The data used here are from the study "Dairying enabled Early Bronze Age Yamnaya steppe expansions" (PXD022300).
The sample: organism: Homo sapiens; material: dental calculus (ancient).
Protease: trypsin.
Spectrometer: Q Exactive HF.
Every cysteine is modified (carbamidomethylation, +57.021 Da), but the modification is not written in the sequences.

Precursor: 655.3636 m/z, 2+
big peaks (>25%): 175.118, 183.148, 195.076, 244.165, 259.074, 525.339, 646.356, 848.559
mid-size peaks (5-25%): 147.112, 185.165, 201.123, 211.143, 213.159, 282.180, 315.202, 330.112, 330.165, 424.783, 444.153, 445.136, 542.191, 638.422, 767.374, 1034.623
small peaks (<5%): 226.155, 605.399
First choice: QM(+15.99)ADPLLPIAPK - 0.99
Molecular formula: C59H100N14O17S; Theoretical neutral mass: 1308.7112 Da; Mass error: +1.1 ppm; Explained intensity: 85%; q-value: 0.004
Assigned peaks: y(5)+ (525.339), y(8)+ (848.559), y(2)+ (244.165), b(2)-NH3+ (259.074), prec-H2O++ (646.356), int. PL-CO (183.148), b(4)-NH3+ (445.136), b(4)-H2O+ (444.153), y(3)+ (315.202), b(3)-NH3+ (330.112), b(5)-NH3+ (542.191), y(6)+ (638.422), b(7)-H2O+ (767.374), y(10)+ (1034.623), y(1)+ (147.112), int. PL (211.143), y(8)++ (424.783), int. PIA (282.180), y(2)-H2O+ (226.155), int. PLLPIA (605.399)